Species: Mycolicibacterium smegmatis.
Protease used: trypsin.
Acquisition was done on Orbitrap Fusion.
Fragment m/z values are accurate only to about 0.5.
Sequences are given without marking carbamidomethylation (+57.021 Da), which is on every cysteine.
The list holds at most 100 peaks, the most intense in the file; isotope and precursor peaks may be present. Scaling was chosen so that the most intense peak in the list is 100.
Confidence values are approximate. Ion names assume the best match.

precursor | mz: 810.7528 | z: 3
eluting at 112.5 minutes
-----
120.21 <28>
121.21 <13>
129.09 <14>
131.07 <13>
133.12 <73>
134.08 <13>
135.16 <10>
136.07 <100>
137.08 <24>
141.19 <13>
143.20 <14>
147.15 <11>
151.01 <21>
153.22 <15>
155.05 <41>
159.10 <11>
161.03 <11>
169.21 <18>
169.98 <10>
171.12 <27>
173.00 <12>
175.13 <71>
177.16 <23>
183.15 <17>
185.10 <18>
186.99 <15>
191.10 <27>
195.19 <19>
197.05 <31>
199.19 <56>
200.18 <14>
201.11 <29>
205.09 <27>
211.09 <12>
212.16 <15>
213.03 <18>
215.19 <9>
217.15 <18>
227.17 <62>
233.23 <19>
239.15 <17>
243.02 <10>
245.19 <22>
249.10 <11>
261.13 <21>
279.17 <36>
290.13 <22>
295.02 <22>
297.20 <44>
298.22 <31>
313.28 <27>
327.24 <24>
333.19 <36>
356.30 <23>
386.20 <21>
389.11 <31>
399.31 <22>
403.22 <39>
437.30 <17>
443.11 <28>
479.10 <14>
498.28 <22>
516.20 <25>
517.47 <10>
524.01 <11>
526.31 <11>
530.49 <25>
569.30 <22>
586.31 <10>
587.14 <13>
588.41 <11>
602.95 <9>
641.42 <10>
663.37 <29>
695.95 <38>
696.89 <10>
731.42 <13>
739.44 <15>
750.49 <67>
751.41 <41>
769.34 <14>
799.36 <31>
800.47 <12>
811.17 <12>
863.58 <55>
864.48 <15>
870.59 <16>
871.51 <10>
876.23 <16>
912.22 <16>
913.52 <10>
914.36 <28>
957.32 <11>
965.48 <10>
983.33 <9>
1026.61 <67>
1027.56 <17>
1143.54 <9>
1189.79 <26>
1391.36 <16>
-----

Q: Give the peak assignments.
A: y1 +R = 175.13 | y2 +D = 290.13 | y3 +L = 403.22 | y4 +L = 516.20 | y5 +F = 663.37 | y6 +S = 750.49 | y7 +I = 863.58 | y8 +Y = 1026.61 | b2 +LL = 227.17 | b5 +VAE = 526.31 | b8 +ASD = 799.36 | y3-NH3 = 386.20 | a2 = 199.19 | immonium F = 120.21 | immonium Y = 136.07 | y6+i = 751.41 | b8+i = 800.47 | y7+i = 864.48 | y8+i = 1027.56

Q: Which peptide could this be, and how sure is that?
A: LLVAEASDIAEEYYISFLLDR, near certain, 99%